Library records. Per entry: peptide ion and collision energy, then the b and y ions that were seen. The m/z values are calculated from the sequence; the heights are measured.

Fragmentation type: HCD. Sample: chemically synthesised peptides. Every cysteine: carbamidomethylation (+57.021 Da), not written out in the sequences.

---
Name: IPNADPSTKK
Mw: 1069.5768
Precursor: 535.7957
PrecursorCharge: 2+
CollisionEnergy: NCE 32
mz: [147.113, 211.144, 275.208, 396.224, 430.727, 479.254, 511.251, 560.340, 675.367, 746.404, 796.384, 860.447, 924.479, 957.500]
abundance: [50, 40, 20, 10, 30, 999, 90, 290, 40, 80, 10, 170, 10, 100]
label: ["y1", "b2", "y2", "b4", "y8^2", "y9^2", "b5", "y5", "y6", "y7", "b8", "y8", "b9", "y9"]

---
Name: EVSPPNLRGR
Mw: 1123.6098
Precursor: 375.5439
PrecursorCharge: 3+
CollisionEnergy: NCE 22
mz: [229.118, 308.188, 356.714, 405.241, 448.757, 498.291]
abundance: [30, 20, 420, 609, 999, 20]
label: ["b2", "y5^2", "y6^2", "y7^2", "y8^2", "y9^2"]

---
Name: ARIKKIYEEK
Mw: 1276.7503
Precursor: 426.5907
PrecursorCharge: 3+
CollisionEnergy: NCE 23
mz: [147.113, 228.146, 235.166, 276.155, 299.213, 341.176, 341.230, 355.755, 405.224, 437.287, 469.325, 501.808, 525.813, 566.330, 568.261, 597.419, 681.345, 809.440]
abundance: [170, 50, 50, 440, 779, 70, 30, 549, 200, 120, 400, 999, 30, 769, 599, 190, 519, 70]
label: ["y1", "b2", "b4^2", "y2", "b5^2", "y5^2", "b3", "b6^2", "y6^2", "b7^2", "b4", "b8^2", "y8^2", "b9^2", "y4", "b5", "y5", "y6"]

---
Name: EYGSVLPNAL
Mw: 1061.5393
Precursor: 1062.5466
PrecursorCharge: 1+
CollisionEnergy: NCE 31
mz: [293.113, 317.182, 350.135, 414.235, 437.167, 527.319, 536.235, 649.319, 931.452]
abundance: [40, 90, 30, 999, 70, 250, 70, 50, 20]
label: ["b2", "y3", "b3", "y4", "b4", "y5", "b5", "b6", "b9"]

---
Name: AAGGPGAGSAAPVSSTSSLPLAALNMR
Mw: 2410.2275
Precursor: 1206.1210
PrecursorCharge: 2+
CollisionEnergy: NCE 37
mz: [175.119, 257.124, 306.159, 354.177, 411.199, 420.202, 482.236, 533.286, 539.257, 604.324, 626.289, 675.361, 697.326, 768.363, 788.445, 885.497, 998.582, 1078.062, 1085.614, 1172.646, 1273.693, 1360.725, 1447.757, 1546.826, 1643.879, 1714.916, 1785.953, 1872.985, 1930.006]
abundance: [180, 60, 50, 50, 240, 120, 110, 120, 40, 200, 70, 130, 90, 50, 30, 739, 90, 30, 110, 140, 110, 180, 260, 50, 999, 230, 90, 40, 110]
label: ["y1", "b4", "y2", "b5", "b6", "y3", "b7", "y4", "b8", "y5", "b9", "y6", "b10", "b11", "y7", "y8", "y9", "y23^2", "y10", "y11", "y12", "y13", "y14", "y15", "y16", "y17", "y18", "y19", "y20"]

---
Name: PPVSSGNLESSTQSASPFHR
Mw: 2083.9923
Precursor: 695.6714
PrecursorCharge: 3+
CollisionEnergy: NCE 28
mz: [175.119, 278.653, 294.181, 312.178, 322.169, 357.688, 381.213, 401.204, 459.246, 465.233, 468.245, 515.757, 556.299, 559.273, 602.789, 639.310, 643.331, 667.310, 714.368, 752.394, 801.400, 852.900, 881.436, 896.416, 929.459, 945.951, 955.948, 968.468, 994.477, 1030.506, 1055.500, 1117.538, 1156.548, 1204.571]
abundance: [147, 131, 98, 82, 115, 33, 49, 82, 49, 82, 33, 115, 639, 65, 147, 246, 590, 33, 475, 344, 999, 16, 459, 147, 442, 65, 65, 229, 115, 147, 82, 82, 82, 98]
label: ["y1", "y4^2", "b3", "y2", "y5^2", "y6^2", "b4", "y7^2", "y3", "y8^2", "b5", "y9^2", "y4", "y10^2", "y11^2", "b7", "y5", "y12^2", "y6", "b8", "y7", "y16^2", "b9", "y17^2", "y8", "y18^2", "b19^2", "b10", "y19^2", "y9", "b11", "y10", "b12", "y11"]

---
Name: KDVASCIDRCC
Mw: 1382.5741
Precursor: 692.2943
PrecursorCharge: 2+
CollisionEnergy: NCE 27
mz: [179.048, 244.129, 339.079, 343.198, 414.235, 485.681, 495.180, 501.267, 521.199, 523.258, 570.733, 603.274, 610.207, 628.247, 661.297, 723.291, 774.381, 883.322, 889.408, 970.354, 1041.391, 1045.510, 1140.459, 1205.540, 1255.486]
abundance: [250, 480, 200, 509, 450, 20, 559, 160, 20, 40, 40, 360, 350, 20, 90, 300, 120, 410, 280, 999, 829, 80, 529, 40, 739]
label: ["y1", "b2", "y2", "b3", "b4", "y7^2", "y3", "b5", "y8^2", "b9^2", "y9^2", "b10^2", "y4", "y10^2", "b6", "y5", "b7", "y6", "b8", "y7", "y8", "b9", "y9", "b10", "y10"]

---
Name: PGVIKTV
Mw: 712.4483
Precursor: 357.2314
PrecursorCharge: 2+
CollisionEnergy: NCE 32
mz: [118.086, 155.081, 219.134, 254.150, 298.692, 347.229, 367.234, 460.313, 495.329, 559.381, 596.377, 616.403]
abundance: [170, 719, 310, 999, 150, 420, 210, 120, 70, 20, 20, 140]
label: ["y1", "b2", "y2", "b3", "b6^2", "y3", "b4", "y4", "b5", "y5", "b6", "y6"]

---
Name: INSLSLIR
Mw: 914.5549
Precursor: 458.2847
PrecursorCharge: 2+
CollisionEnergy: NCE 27
mz: [175.119, 228.134, 288.203, 315.166, 401.287, 488.319, 601.403, 688.435, 802.478]
abundance: [60, 290, 40, 100, 60, 529, 200, 999, 599]
label: ["y1", "b2", "y2", "b3", "y3", "y4", "y5", "y6", "y7"]

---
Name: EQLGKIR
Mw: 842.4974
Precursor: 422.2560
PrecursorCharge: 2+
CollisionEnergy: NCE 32
mz: [175.119, 237.163, 258.108, 288.203, 293.705, 357.735, 416.298, 473.319, 586.404, 714.462]
abundance: [290, 30, 170, 250, 180, 30, 110, 999, 829, 20]
label: ["y1", "y4^2", "b2", "y2", "y5^2", "y6^2", "y3", "y4", "y5", "y6"]

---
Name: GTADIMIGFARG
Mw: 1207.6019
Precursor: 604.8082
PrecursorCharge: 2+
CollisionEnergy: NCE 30
mz: [159.076, 230.114, 232.140, 303.178, 345.140, 450.246, 458.225, 490.255, 507.267, 589.265, 620.352, 702.349, 751.392, 864.476, 979.503, 1050.540]
abundance: [160, 30, 20, 80, 330, 150, 140, 30, 859, 90, 629, 20, 999, 190, 180, 100]
label: ["b2", "b3", "y2", "y3", "b4", "y4", "b5", "y9^2", "y5", "b6", "y6", "b7", "y7", "y8", "y9", "y10"]